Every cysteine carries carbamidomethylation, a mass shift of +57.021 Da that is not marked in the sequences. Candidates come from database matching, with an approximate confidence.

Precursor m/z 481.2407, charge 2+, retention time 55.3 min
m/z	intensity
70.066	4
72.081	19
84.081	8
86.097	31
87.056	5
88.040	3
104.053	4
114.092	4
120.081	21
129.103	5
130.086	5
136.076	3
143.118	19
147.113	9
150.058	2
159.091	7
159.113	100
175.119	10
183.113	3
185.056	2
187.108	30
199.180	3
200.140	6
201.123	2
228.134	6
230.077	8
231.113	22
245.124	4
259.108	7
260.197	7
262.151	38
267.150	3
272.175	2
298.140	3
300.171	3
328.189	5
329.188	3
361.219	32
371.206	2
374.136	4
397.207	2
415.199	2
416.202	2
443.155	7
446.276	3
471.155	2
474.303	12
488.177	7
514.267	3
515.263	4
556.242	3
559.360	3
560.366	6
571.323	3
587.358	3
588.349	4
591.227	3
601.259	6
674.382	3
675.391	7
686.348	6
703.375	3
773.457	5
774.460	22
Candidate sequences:
  (-17.03)-QFDNLVSR: very strong
PTMs: cyclisation to pyroglutamate on the N-terminus
Chemical formula: C42H64N12O14
Monoisotopic mass: 960.4665 Da
Protein's organism: Psylliodes chrysocephalus
Order taken from the database: Q1-F2
Fragment annotation: imm(V) (72.081), imm(L/I) (86.097), imm(N) (87.056), imm(D) (88.040), imm(F) (120.081), y1 (175.119), a2 (231.113), y2-NH3 (245.124), b2 (259.108), y2 (262.151), y3 (361.219), b3 (374.136), b4-NH3 (471.155), y4 (474.303), b4 (488.177), y5-NH3 (571.323), y5 (588.349), b5 (601.259), y6-NH3 (686.348), y6 (703.375)
Likely co-fragmented peptide: SVVDLWIK (2+, m/z 480.28): y1 (147.113), b2 (187.108), y2 (260.197), y3 (446.276), y4 (559.360), y5 (674.382), y6 (773.457)

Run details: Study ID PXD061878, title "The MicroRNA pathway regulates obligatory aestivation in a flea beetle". Sample from Psylliodes chrysocephalus. The study asks whether the microRNA pathway regulates obligatory summer dormancy (aestivation) in the cabbage stem flea beetle. Female adults fed dsRNA against Dicer-1 and Drosha, or control dsRNA against GFP, were sampled before aestivation (5 days) and during aestivation (15 days), with controls also at 30 days. Whole-body proteomes were compared by label-free quantification. Digest: trypsin. Spectra were recorded on Q Exactive using HCD fragmentation.